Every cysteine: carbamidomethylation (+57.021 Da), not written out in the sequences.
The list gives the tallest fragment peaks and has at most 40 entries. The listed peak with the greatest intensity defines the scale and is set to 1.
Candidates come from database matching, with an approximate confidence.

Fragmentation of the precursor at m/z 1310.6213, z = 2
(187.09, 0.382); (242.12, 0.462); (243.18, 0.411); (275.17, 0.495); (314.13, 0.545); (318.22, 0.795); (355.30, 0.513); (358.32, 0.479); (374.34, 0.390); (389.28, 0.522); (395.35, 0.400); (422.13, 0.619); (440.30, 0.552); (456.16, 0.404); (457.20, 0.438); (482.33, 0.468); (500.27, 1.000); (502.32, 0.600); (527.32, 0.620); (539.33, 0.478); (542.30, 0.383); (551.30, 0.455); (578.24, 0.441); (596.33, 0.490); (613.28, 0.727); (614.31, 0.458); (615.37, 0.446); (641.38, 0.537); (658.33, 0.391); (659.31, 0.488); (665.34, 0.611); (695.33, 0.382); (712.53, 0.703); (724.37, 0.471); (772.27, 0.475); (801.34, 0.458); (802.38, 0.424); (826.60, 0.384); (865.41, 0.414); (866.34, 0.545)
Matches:
* ADGQQLVNQAM[Oxidation]GGILQDSINEM[Oxidation]GAK [0.90]
PTMs: oxidation on M11 and oxidation on M22
Formula: C106H178N32O41S2
Precursor mass error: +0.5 ppm
Cleavages seen: 9 of 24
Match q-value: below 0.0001
Measured neutral mass: 2619.228 Da
Explained peaks: 275.17 y3; 422.13 y4; 551.30 y5; 665.34 y6; 865.41 y8; 187.09 b2; 500.27 b5; 613.28 b6; 712.53 b7; 596.33 b6-NH3; 695.33 b7-NH3

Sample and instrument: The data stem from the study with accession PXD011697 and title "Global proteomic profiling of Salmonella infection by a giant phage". Sample conditions: organism: Salmonella enterica serovar Typhimurium; material: cells; medium: M9CA medium with glucose. The proteins had been digested by trypsin. MS used: Orbitrap Fusion Lumos. The fragment scans are low resolution (about ±0.5 m/z).